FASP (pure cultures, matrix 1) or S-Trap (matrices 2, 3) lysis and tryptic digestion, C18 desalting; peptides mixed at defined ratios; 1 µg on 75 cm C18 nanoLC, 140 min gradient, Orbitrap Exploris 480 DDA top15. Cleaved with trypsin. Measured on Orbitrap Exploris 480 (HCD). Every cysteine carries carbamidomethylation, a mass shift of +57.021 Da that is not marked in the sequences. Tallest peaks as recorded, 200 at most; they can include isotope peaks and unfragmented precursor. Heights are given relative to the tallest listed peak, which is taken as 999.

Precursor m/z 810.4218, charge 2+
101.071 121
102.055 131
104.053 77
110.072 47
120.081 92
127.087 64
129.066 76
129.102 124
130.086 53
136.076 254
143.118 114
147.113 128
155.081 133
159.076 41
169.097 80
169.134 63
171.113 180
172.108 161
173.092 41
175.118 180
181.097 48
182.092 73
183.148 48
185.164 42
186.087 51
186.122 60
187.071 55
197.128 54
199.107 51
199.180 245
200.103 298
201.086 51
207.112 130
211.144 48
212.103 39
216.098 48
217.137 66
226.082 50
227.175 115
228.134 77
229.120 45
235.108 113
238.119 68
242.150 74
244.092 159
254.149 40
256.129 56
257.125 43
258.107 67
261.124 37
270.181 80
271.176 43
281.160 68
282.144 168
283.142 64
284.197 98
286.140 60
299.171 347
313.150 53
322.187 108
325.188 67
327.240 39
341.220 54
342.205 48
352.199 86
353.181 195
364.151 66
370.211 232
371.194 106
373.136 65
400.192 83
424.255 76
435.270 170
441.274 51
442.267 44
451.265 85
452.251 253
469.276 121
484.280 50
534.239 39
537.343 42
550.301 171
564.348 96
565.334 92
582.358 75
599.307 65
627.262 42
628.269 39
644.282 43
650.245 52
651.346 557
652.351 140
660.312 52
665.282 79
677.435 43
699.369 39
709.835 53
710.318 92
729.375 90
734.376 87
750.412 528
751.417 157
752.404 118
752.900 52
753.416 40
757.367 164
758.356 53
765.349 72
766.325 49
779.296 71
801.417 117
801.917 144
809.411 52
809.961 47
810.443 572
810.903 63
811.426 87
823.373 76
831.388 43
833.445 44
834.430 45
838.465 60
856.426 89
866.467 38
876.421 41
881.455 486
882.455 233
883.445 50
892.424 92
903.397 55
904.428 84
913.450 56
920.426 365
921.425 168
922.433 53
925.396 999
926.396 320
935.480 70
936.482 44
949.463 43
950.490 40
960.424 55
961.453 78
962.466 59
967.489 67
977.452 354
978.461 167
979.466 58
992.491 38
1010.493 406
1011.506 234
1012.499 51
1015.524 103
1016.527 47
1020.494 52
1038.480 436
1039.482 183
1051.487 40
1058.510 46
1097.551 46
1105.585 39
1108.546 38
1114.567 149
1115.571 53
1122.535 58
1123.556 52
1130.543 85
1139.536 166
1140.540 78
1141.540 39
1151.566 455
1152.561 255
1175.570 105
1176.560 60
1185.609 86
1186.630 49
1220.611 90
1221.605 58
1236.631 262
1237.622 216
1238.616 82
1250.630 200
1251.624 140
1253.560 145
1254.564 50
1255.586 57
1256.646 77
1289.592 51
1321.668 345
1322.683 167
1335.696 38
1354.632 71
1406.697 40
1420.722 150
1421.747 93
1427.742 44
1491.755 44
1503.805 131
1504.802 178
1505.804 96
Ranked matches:
1. QAVAVLLPYMEEEK, confident
PTMs: none
Molecular formula: C73H118N16O23S
Calculated mass: 1618.8276 Da
Precursor mass error: +0.9 ppm
Matched intensity: 34%
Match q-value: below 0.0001
Matched peaks:
147.11	y1 +K
534.24	y4 +EEE
665.28	y5 +M
925.40	y7 +PY
1038.48	y8 +L
1151.57	y9 +L
1250.63	y10 +V
1321.67	y11 +A
200.10	b2 +QA
299.17	b3 +V
370.21	b4 +A
469.28	b5 +V
582.36	b6 +L
129.10	y1-H2O
130.09	y1-NH3
182.09	b2-H2O
281.16	b3-H2O
282.14	b3-NH3
352.20	b4-H2O
353.18	b4-NH3
451.27	b5-H2O
452.25	b5-NH3
564.35	b6-H2O
565.33	b6-NH3
677.44	b7-H2O
101.07	a1
172.11	a2
271.18	a3
801.42	parent-H2O++
242.15	internal AVA
270.18	internal VAV
284.20	internal AVL
341.22	internal AVAV
650.25	internal PYMEE
779.30	internal PYMEEE
102.06	imm(E)
104.05	imm(M)
136.08	imm(Y)
801.92	parent-H2O++ iso1
926.40	y7 iso1
1039.48	y8 iso1
1152.56	y9 iso1
1251.62	y10 iso1
1322.68	y11 iso1
Probable second peptide in the scan: QDRPM[Oxidation]LYGPTNEEMVTDIFR/3 at m/z 810.04, with y1 175.12, b2 244.09, y2 322.19, b3 400.19, y3 435.27, y4 550.30, b5 644.28, y5 651.35, y6 750.41, b6 757.37, y7 881.46, b7 920.43, b8 977.45, y8 1010.49, y9 1139.54, b11 1289.59, y11 1354.63